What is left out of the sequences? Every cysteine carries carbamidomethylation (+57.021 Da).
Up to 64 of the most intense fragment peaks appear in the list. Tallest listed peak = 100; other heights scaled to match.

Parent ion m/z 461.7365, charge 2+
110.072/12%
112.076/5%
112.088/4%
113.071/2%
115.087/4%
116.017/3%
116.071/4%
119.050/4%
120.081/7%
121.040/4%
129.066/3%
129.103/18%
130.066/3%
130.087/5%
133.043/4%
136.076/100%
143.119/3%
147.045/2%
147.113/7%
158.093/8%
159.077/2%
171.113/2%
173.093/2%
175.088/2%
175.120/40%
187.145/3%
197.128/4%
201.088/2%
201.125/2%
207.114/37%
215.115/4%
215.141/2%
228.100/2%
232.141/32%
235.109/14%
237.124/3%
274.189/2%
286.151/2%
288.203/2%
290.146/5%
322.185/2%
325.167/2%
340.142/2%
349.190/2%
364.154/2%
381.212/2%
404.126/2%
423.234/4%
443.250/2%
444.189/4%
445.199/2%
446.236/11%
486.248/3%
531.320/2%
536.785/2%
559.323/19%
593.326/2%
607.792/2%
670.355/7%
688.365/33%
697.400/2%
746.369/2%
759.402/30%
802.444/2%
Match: FSELVDGR [strong]
Theoretical neutral mass: 921.4556 Da
Error: +3.1 ppm
Cleavages seen: 5 of 7
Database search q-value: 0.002
Taxon: Homo sapiens
Residues whose order the peaks leave open: F1-S2, V5-D6
What each peak is: immonium R-NH3 112.088, immonium F 120.081, y1-NH3 158.093, y1 175.120, a2 207.114, y2-NH3 215.115, y2 232.141, b2 235.109, b3 364.154, y4 446.236, y5 559.323, y6-H2O 670.355, y6 688.365

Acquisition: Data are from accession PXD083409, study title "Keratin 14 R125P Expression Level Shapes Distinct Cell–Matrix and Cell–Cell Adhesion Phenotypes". organism=Homo sapiens. Digested with trypsin. MS instrument: Q Exactive HF.